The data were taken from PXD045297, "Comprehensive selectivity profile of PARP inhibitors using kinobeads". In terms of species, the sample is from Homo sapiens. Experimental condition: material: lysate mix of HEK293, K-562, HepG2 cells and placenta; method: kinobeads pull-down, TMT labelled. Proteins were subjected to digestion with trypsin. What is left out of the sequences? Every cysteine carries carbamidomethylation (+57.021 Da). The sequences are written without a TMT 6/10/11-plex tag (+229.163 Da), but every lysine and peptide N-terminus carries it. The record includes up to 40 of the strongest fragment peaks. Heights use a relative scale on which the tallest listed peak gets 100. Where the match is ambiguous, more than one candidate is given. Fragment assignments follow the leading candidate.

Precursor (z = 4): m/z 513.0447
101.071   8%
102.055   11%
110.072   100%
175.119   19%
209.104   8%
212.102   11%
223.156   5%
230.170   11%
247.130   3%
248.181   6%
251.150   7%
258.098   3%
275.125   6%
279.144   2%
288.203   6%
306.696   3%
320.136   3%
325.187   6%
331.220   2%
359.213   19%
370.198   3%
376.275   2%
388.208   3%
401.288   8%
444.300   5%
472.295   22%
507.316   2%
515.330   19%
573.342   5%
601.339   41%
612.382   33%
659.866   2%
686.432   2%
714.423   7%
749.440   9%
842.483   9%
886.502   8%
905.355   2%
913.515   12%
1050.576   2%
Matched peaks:
y(1): 175.119
y(2): 288.203
y(3): 401.288
y(4): 515.330
y(5): 612.382
y(5)++: 306.696
y(6): 749.440
y(7): 886.502
b(1): 359.213
b(2): 472.295
b(3): 601.339
b(4): 714.423
b(5): 842.483
b(6): 913.515
b(7): 1050.576
y(11)-NH3++: 659.866
a(1): 331.220
a(2): 444.300
a(3): 573.342
a(4): 686.432
int. AH: 209.104
int. PN: 212.102
int. HL-CO: 223.156
int. HH-CO: 247.130
int. HL: 251.150
int. HH: 275.125
int. PNI: 325.187
int. HLH: 388.208
imm. Q: 101.071
imm. E: 102.055
imm. H: 110.072
whole tag: 230.170
Hits:
1) EIEIQAHLHHPNILR [very strong]
PTMs: only the fixed ones; Formula: C89[13C]4H150N27[15N]O24; Monoisotopic mass: 2048.1482 Da; Precursor mass error: +0.7 ppm; Intensity explained: 94%; Cleavages seen: 14 of 14; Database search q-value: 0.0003; Source protein: Aurora kinase B (AURKB, Q96GD4); Position in protein: 125-139; Taxon: Homo sapiens; Observed mass: 2048.150 Da; Stretches of unproven order: none